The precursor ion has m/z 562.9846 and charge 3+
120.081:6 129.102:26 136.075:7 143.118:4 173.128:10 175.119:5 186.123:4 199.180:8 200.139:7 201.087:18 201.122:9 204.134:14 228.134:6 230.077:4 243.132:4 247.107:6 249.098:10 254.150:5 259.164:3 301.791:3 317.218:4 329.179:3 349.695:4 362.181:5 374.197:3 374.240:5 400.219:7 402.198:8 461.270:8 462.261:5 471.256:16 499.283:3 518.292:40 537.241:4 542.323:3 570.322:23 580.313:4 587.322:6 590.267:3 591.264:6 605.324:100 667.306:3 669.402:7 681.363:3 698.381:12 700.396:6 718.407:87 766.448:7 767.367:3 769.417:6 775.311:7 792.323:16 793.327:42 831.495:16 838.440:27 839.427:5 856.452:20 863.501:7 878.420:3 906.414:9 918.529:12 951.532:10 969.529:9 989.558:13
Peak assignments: 204.134 y2+, 317.218 y3+, 374.240 y4+, 461.270 y5+, 518.292 y6+, 605.324 y7+, 718.407 y8+, 831.495 y9+, 918.529 y10+, 989.558 y11+, 200.139 b2+, 329.179 b3+, 400.219 b4+, 471.256 b5+, 570.322 b6+, 698.381 b7+, 349.695 b7++, 769.417 b8+, 856.452 b9+, 969.529 b10+, 129.102 y1-H2O+, 186.123 y2-H2O+, 700.396 y8-H2O+, 681.363 b7-NH3+, 838.440 b9-H2O+, 839.427 b9-NH3+, 951.532 b10-H2O+, 173.128 internal-SI-CO, 201.087 internal-EA, 201.122 internal-SI, 228.134 internal-VQ
Call: AKEAAVQASIISGSGLGK (prob. 99%)
Theoretical neutral mass: 1685.9312 Da
Precursor error: +0.5 ppm
Backbone bonds with an ion: 15 of 17
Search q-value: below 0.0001
Protein match: GYF domain-containing protein (SMACR_07280, A0A8S8ZI36)
Measured neutral mass: 1685.932 Da

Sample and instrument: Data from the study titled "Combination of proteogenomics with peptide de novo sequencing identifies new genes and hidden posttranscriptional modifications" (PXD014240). Sample: Sordaria macrospora. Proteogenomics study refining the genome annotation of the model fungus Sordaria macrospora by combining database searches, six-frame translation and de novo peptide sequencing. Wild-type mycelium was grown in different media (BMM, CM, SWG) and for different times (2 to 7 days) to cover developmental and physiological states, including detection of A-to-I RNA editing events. Experimental condition: strain: R19027 (wild type); genotype: wild type; genome: PRJNA391581; material: mycelium; time: 7 days; medium: BMM liquid medium; method: trypsin digestion, pH 8. Digestion was done with trypsin.